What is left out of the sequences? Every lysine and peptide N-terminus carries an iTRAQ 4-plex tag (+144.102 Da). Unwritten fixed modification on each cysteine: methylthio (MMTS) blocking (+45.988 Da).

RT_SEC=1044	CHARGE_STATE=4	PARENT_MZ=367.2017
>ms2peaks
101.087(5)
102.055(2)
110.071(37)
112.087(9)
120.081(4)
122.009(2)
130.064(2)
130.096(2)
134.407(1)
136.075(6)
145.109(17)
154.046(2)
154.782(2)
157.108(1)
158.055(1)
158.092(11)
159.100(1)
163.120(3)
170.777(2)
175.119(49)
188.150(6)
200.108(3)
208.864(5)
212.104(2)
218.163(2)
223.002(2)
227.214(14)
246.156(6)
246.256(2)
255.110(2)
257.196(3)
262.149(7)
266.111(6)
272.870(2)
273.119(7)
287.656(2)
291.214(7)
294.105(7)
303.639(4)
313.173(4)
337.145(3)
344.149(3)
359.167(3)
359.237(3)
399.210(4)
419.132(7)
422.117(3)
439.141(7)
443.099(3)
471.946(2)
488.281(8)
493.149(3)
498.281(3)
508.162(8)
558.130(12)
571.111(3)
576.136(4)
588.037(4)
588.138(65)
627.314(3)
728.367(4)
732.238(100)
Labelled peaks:
  102.055 immonium E
  110.071 immonium H
  112.087 immonium R-NH3
  145.109 intact tag
  157.108 y1-H2O
  158.092 y1-NH3
  175.119 y1
  200.108 y3 2+
  218.163 a1
  246.156 b1
  262.149 y2
  313.173 b4 2+
  359.237 b2
  399.210 y3
  488.281 b3
  498.281 y4
  627.314 y5
  728.367 y6
Peptide: TIEHLTEVHSR
Chance of being right: 99%
Elemental formula: C60[13C]3H104N19[15N]O20
Precursor mass error: -2.0 ppm
Intensity explained: 34%
Bond coverage: 10 of 10
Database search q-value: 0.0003
Precursor neutral mass: 1464.778 Da
Residues whose order the peaks leave open: none

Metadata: Species in the dataset: Triticum aestivum and Triticum turgidum subsp. durum. Sample conditions: material: wholemeal flour (grain); extract: total extractable protein (50% 1-propanol, Tris-HCl, DTT), tryptic peptides; itraq mix: control cultivar (114, 116) and ATI-silenced line (115, 117). Proteins were subjected to digestion with trypsin. Measured on Q Exactive HF.